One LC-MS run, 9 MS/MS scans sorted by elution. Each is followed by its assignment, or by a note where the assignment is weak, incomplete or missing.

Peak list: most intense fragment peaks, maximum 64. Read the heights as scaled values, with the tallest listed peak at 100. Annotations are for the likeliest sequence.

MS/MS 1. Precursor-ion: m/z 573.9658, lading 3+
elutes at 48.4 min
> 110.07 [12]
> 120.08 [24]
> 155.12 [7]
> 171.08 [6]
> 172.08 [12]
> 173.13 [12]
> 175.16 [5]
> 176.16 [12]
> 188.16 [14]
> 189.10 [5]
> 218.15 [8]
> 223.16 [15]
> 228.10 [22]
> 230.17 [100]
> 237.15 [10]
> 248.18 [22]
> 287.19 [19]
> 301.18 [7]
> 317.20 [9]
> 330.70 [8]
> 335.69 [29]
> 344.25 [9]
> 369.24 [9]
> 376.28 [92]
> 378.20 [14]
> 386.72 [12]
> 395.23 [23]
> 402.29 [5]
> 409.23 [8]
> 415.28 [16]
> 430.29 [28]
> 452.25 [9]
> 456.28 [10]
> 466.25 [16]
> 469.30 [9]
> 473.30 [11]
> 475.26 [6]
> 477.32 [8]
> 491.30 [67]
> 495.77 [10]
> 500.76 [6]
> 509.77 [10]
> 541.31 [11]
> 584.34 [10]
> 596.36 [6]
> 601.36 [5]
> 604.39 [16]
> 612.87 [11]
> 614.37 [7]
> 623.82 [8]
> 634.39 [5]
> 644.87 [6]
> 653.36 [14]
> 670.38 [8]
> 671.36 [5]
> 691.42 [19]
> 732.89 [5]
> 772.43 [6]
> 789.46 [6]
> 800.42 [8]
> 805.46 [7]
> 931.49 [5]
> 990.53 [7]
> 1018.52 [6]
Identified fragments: 376.28 = y(1) +K(+229.16); 491.30 = y(2) +D; 604.39 = y(3) +I; 691.42 = y(4) +S; 805.46 = y(5) +N; 473.30 = b(2) +(+229.16)-RS; 237.15 = b(2)++; 601.36 = b(3) +Q; 301.18 = b(3)++; 456.28 = b(2)-NH3; 584.34 = b(3)-NH3; 670.38 = b(4)-H3PO4; 335.69 = b(4)-H3PO4++; 409.23 = b(5)-H3PO4++; 931.49 = b(6)-H3PO4; 466.25 = b(6)-H3PO4++; 1018.52 = b(7)-H3PO4; 509.77 = b(7)-H3PO4++; 623.82 = b(9)-H3PO4++; 541.31 = precursor-H3PO4+++; 120.08 = F immonium; 230.17 = cleaved tag
Leading candidate: (+229.16)-RSQS(+79.97)FNSIDK(+229.16)
Posterior probability: 0.99
Next best: -

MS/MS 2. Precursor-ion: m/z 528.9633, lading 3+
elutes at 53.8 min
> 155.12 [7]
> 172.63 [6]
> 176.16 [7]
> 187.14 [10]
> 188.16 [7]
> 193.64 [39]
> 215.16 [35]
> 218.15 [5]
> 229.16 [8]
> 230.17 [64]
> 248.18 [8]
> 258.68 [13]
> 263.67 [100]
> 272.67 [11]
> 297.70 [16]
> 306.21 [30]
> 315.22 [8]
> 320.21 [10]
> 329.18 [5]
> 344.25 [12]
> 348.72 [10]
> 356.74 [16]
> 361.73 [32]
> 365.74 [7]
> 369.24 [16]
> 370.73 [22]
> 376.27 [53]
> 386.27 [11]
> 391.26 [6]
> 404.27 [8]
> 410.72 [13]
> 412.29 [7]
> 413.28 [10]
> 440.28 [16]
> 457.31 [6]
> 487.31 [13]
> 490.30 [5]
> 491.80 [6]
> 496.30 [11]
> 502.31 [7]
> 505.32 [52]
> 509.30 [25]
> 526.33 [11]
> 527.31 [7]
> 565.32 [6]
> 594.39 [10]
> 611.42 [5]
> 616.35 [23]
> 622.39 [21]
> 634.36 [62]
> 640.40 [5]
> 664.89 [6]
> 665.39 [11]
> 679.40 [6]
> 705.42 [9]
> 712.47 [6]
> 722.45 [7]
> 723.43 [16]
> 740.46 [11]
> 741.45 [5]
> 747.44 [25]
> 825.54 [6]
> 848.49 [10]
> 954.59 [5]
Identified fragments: 376.27 = y(1) +K(+229.16); 505.32 = y(2) +E; 634.36 = y(3) +E; 747.44 = y(4) +L; 848.49 = y(5) +T; 386.27 = b(1) +(+229.16)-R; 193.64 = b(1)++; 457.31 = b(2) +A; 229.16 = b(2)++; 487.31 = y(2)-H2O; 616.35 = y(3)-H2O; 440.28 = b(2)-NH3; 526.33 = b(3)-H3PO4; 263.67 = b(3)-H3PO4++; 320.21 = b(4)-H3PO4++; 740.46 = b(5)-H3PO4; 370.73 = b(5)-H3PO4++; 410.72 = b(5)-H2O++; 491.80 = b(7)-H3PO4++; 496.30 = precursor-H3PO4+++; 230.17 = cleaved tag
Leading candidate: (+229.16)-RAS(+79.97)LTLEEK(+229.16)
Posterior probability: 0.95
Next best: (+229.16)-RASLT(+79.97)LEEK(+229.16), probability 0.05

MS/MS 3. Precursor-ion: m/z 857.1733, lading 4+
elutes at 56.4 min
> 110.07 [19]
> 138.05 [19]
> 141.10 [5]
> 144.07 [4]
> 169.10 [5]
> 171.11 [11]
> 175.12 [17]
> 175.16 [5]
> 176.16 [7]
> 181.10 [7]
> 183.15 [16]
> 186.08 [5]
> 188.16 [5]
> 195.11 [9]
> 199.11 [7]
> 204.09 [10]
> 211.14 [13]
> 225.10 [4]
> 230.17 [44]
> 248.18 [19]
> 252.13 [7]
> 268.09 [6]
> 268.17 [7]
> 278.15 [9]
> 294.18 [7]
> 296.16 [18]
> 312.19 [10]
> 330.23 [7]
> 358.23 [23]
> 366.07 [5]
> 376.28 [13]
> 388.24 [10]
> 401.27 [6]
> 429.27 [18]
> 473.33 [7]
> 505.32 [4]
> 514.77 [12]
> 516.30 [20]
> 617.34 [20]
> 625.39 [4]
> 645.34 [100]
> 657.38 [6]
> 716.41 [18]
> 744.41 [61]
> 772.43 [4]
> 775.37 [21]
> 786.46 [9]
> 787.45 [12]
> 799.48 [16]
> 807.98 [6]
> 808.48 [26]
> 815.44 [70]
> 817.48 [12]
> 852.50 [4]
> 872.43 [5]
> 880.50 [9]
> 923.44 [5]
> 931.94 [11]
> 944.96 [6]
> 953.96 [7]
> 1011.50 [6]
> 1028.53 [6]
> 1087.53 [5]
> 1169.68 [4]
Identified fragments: 175.12 = y(1) +R; 775.37 = y(7); 1028.53 = y(9) +PR; 514.77 = y(9)++; 388.24 = b(2) +(+229.16)-GT; 516.30 = b(3) +Q; 645.34 = b(4) +E; 744.41 = b(5) +V; 815.44 = b(6) +A; 1011.50 = y(9)-NH3; 953.96 = y(18)-H3PO4++; 617.34 = a(4); 716.41 = a(5); 787.45 = a(6); 268.17 = internal-VAP; 278.15 = internal-PPT-H2O; 294.18 = internal-TPL-H2O; 296.16 = internal-PPT; 312.19 = internal-TPL; 110.07 = H immonium; 230.17 = cleaved tag
Leading candidate: (+229.16)-GTQEVAPPTPLTPTSHTANTS(+79.97)PRPVSGMER
Posterior probability: 0.55
Next best: (+229.16)-GTQEVAPPTPLTPTS(+79.97)HTANTSPRPVSGMER, probability 0.10; (+229.16)-GTQEVAPPTPLTPT(+79.97)SHTANTSPRPVSGMER, probability 0.05; (+229.16)-GTQEVAPPT(+79.97)PLTPTSHTANTSPRPVSGMER, probability 0.05

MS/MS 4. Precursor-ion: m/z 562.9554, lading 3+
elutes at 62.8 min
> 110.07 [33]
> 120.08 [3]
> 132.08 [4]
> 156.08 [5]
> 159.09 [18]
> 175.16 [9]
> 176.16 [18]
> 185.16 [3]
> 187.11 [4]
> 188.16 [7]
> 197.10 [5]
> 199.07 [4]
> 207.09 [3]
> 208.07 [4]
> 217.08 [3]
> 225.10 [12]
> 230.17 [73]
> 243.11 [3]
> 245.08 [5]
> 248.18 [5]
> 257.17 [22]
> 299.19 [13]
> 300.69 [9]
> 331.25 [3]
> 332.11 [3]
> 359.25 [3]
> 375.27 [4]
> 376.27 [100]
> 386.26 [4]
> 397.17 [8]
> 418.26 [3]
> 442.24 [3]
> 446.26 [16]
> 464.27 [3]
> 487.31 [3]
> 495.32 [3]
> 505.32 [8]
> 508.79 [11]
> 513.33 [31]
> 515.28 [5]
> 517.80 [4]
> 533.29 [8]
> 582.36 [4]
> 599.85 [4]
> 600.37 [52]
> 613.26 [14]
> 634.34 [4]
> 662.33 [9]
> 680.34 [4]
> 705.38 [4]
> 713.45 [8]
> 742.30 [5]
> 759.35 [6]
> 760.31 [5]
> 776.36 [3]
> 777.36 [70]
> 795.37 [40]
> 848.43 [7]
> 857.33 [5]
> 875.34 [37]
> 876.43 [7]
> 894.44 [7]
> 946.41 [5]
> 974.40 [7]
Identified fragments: 376.27 = y(1) +K(+229.16); 513.33 = y(2) +H; 257.17 = y(2)++; 600.37 = y(3) +S; 300.69 = y(3)++; 713.45 = y(4) +I; 464.27 = y(6)++ +DV; 397.17 = b(1) +(+229.16)-S(+79.97); 760.31 = b(4) +FSE; 875.34 = b(5) +D; 974.40 = b(6) +V; 359.25 = y(1)-NH3; 495.32 = y(2)-H2O; 582.36 = y(3)-H2O; 446.26 = b(2)-H3PO4; 533.29 = b(3)-H3PO4; 613.26 = b(3)-H2O; 662.33 = b(4)-H3PO4; 742.30 = b(4)-H2O; 777.36 = b(5)-H3PO4; 857.33 = b(5)-H2O; 876.43 = b(6)-H3PO4; 946.41 = a(6); 197.10 = internal-SH-CO; 199.07 = internal-SE-H2O; 207.09 = internal-SH-H2O; 217.08 = internal-SE; 225.10 = internal-SH; 245.08 = internal-ED; 332.11 = internal-SED; 110.07 = H immonium; 120.08 = F immonium; 230.17 = cleaved tag
Leading candidate: (+229.16)-S(+79.97)FSEDVISHK(+229.16)
Posterior probability: 0.99
Next best: -

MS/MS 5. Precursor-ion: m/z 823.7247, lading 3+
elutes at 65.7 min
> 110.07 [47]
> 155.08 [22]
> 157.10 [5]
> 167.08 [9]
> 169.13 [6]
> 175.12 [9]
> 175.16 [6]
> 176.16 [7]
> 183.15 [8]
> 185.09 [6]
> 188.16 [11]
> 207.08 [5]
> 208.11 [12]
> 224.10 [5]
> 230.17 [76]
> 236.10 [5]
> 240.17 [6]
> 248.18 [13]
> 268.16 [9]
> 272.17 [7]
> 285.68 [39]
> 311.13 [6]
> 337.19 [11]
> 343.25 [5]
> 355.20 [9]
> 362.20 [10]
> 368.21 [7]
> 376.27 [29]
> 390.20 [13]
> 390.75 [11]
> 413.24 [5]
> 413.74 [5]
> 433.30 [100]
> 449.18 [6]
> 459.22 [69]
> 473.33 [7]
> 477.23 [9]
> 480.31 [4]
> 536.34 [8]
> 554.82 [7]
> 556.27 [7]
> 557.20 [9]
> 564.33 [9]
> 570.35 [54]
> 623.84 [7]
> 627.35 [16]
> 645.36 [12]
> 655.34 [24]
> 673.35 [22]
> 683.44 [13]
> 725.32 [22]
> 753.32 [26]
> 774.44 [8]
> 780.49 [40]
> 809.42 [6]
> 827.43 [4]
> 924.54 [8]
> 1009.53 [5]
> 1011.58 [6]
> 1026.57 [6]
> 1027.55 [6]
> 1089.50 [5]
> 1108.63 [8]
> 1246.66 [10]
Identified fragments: 376.27 = y(1) +K(+229.16); 433.30 = y(2) +G; 570.35 = y(3) +H; 285.68 = y(3)++; 683.44 = y(4) +L; 780.49 = y(5) +P; 390.75 = y(5)++; 924.54 = y(7) +GS; 1011.58 = y(8) +S; 1108.63 = y(9) +P; 554.82 = y(9)++; 390.20 = b(1) +(+229.16)-C(+57.02); 557.20 = b(2) +S(+79.97); 753.32 = b(4) +PV; 459.22 = b(2)-H3PO4; 556.27 = b(3)-H3PO4; 655.34 = b(4)-H3PO4; 809.42 = b(6)-H3PO4; 1009.53 = b(8)-H3PO4; 1089.50 = b(8)-H2O; 362.20 = a(1); 725.32 = a(4); 155.08 = internal-PG; 157.10 = internal-PS-CO; 167.08 = internal-PS-H2O; 185.09 = internal-PS; 268.16 = internal-PGL; 355.20 = internal-PGLS; 110.07 = H immonium; 230.17 = cleaved tag
Leading candidate: (+229.16)-C(+57.02)S(+79.97)PVPGLSSS(+79.97)PSGSPLHGK(+229.16)
Posterior probability: 0.60
Next best: (+229.16)-C(+57.02)S(+79.97)PVPGLS(+79.97)SSPSGSPLHGK(+229.16), probability 0.20; (+229.16)-C(+57.02)S(+79.97)PVPGLSS(+79.97)SPSGSPLHGK(+229.16), probability 0.15

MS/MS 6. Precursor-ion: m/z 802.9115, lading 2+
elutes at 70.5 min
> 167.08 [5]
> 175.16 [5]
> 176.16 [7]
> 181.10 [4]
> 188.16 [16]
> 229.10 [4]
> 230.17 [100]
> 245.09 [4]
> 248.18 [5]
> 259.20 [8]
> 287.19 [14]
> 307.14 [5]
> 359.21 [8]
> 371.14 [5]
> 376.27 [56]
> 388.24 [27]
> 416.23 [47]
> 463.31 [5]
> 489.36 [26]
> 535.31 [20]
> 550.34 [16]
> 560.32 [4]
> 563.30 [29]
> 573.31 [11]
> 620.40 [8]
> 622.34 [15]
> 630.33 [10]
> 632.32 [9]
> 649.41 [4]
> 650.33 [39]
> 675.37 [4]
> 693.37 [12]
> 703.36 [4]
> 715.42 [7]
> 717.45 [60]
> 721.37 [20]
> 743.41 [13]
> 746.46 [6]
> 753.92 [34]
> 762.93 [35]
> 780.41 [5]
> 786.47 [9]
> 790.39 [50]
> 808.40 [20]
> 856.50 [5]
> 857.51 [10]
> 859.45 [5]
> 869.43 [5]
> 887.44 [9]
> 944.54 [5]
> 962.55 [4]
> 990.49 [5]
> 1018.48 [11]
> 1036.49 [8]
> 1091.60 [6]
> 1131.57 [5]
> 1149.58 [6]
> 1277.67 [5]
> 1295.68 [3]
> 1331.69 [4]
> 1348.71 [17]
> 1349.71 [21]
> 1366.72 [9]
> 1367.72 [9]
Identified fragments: 376.27 = y(1) +K(+229.16); 489.36 = y(2) +L; 620.40 = y(3) +M; 717.45 = y(4) +P; 287.19 = b(1) +(+229.16)-G; 416.23 = b(2) +E; 563.30 = b(3) +F; 650.33 = b(4) +S; 721.37 = b(5) +A; 786.47 = y(5)-H3PO4; 857.51 = y(6)-H3PO4; 944.54 = y(7)-H3PO4; 1091.60 = y(8)-H3PO4; 632.32 = b(4)-H2O; 703.36 = b(5)-H2O; 790.39 = b(6)-H3PO4; 887.44 = b(7)-H3PO4; 1018.48 = b(8)-H3PO4; 1131.57 = b(9)-H3PO4; 259.20 = a(1); 388.24 = a(2); 535.31 = a(3); 622.34 = a(4); 693.37 = a(5); 753.92 = precursor-H3PO4++; 229.10 = internal-PM; 230.17 = cleaved tag
Leading candidate: (+229.16)-GEFSAS(+79.97)PMLK(+229.16)
Posterior probability: 0.99
Next best: -

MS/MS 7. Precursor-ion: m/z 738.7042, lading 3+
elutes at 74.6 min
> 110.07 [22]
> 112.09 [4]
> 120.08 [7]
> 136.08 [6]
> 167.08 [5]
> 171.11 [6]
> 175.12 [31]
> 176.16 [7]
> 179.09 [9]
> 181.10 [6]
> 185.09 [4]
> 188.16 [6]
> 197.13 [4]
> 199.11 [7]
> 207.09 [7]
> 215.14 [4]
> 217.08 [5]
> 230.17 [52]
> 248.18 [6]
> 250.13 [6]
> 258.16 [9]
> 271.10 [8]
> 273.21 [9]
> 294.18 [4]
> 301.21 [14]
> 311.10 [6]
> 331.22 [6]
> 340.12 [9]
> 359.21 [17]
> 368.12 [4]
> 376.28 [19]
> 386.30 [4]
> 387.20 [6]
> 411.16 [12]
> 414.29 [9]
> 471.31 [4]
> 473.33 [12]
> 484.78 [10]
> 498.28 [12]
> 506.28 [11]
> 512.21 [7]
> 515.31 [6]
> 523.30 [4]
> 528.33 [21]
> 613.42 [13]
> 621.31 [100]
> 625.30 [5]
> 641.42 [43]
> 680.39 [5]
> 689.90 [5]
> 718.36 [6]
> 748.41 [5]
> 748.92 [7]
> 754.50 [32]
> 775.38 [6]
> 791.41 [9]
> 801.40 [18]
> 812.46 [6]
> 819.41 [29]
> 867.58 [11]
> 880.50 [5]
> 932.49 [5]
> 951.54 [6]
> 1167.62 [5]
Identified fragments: 175.12 = y(1) +R; 331.22 = y(2) +R; 515.31 = y(4) +PS; 258.16 = y(4)++; 359.21 = b(1) +(+229.16)-E; 506.28 = b(2) +F; 621.31 = b(3) +D; 718.36 = b(4) +P; 819.41 = b(5) +T; 932.49 = b(6) +I; 498.28 = y(4)-NH3; 484.78 = y(9)-H3PO4++; 748.41 = y(14)-H3PO4++; 801.40 = b(5)-H2O; 791.41 = a(5); 368.12 = internal-S(+79.97)LS; 112.09 = R-NH3 immonium; 120.08 = F immonium; 230.17 = cleaved tag; 748.92 = y(14)-H3PO4++ 13C
Leading candidate: (+229.16)-EFDPTITDAS(+79.97)LSLPSRR
Posterior probability: 0.45
Next best: (+229.16)-EFDPTITDASLS(+79.97)LPSRR, probability 0.45

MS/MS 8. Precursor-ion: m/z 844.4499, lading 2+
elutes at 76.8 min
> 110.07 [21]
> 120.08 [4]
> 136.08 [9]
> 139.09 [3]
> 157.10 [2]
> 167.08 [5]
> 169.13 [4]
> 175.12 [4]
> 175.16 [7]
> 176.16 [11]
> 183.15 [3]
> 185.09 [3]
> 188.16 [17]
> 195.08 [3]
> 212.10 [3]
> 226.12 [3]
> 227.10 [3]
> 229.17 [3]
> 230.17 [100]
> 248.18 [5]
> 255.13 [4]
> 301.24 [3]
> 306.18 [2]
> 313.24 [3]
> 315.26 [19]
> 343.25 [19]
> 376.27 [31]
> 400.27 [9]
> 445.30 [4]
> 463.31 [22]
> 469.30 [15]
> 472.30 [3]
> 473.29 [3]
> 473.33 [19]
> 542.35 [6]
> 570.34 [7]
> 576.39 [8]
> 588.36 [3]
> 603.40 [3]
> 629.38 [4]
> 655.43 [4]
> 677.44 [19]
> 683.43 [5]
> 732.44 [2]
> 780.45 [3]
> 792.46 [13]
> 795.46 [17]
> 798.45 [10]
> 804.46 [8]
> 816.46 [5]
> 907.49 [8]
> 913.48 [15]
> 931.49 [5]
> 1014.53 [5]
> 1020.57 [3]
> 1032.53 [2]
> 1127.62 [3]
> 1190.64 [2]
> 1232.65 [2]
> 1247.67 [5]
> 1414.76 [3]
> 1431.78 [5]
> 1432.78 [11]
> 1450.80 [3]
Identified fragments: 376.27 = y(1) +K(+229.16); 463.31 = y(2) +S; 576.39 = y(3) +I; 677.44 = y(4) +T; 792.46 = y(5) +D; 907.49 = y(6) +D; 1020.57 = y(7) +I; 343.25 = b(1) +(+229.16)-I; 400.27 = b(2) +G; 445.30 = y(2)-H2O; 1190.64 = y(9)-H3PO4; 1247.67 = y(10)-H3PO4; 469.30 = b(3)-H3PO4; 570.34 = b(4)-H3PO4; 683.43 = b(5)-H3PO4; 798.45 = b(6)-H3PO4; 913.48 = b(7)-H3PO4; 1014.53 = b(8)-H3PO4; 1127.62 = b(9)-H3PO4; 315.26 = a(1); 795.46 = precursor-H3PO4++; 230.17 = cleaved tag
Leading candidate: (+229.16)-IGS(+79.97)TIDDTISK(+229.16)
Posterior probability: 0.95
Next best: (+229.16)-IGST(+79.97)IDDTISK(+229.16), probability 0.05

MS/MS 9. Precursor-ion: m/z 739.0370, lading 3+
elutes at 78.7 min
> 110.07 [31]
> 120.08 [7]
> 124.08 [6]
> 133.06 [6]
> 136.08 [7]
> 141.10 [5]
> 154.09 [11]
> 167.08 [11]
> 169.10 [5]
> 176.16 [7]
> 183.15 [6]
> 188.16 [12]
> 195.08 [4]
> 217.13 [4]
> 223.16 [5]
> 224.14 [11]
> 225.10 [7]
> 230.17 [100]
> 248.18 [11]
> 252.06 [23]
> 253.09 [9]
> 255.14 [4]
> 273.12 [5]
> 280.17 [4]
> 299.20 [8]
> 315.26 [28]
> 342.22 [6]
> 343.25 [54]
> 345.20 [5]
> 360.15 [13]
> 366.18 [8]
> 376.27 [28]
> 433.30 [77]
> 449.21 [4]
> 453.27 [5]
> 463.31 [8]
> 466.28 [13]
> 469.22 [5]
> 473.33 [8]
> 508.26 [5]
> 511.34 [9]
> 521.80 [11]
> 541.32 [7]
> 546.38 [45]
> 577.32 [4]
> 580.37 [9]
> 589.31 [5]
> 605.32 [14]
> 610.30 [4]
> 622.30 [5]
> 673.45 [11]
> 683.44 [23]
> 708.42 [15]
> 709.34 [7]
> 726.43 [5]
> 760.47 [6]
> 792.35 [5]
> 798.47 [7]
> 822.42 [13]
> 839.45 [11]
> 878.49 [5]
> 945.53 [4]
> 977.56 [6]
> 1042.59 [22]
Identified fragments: 376.27 = y(1) +K(+229.16); 433.30 = y(2) +G; 546.38 = y(3) +L; 683.44 = y(4) +H; 342.22 = y(4)++; 798.47 = y(5) +D; 945.53 = y(6) +F; 1042.59 = y(7) +P; 521.80 = y(7)++; 343.25 = b(1) +(+229.16)-I; 511.34 = b(3) +PA; 726.43 = b(5) +SQ; 580.37 = b(4)-H2O; 708.42 = b(5)-H2O; 315.26 = a(1); 141.10 = internal-PA-CO; 169.10 = internal-PA; 225.10 = internal-DH-CO; 253.09 = internal-DH; 360.15 = internal-PFD; 366.18 = internal-DHL; 610.30 = internal-PFDHL; 110.07 = H immonium; 120.08 = F immonium; 230.17 = cleaved tag
Leading candidate: (+229.16)-IPASQT(+79.97)S(+79.97)VPFDHLGK(+229.16)
Posterior probability: 0.50
Next best: (+229.16)-IPAS(+79.97)QTS(+79.97)VPFDHLGK(+229.16), probability 0.30; (+229.16)-IPAS(+79.97)QT(+79.97)SVPFDHLGK(+229.16), probability 0.20

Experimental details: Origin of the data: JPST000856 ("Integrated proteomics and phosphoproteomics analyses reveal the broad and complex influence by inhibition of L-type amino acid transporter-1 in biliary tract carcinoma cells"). The sample analysed here came from Homo sapiens. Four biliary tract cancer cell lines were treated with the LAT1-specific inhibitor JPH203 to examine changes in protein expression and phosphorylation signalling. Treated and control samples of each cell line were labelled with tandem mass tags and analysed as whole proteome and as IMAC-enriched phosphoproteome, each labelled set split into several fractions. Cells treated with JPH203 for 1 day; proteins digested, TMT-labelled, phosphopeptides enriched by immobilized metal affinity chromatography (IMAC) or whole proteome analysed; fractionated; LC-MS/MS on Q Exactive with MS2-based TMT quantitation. Recorded for this sample: strain: KKU-100; material: biliary tract cancer cells; extract: IMAC phosphopeptide enrichment. The proteins were cleaved with trypsin. MS used: Q Exactive.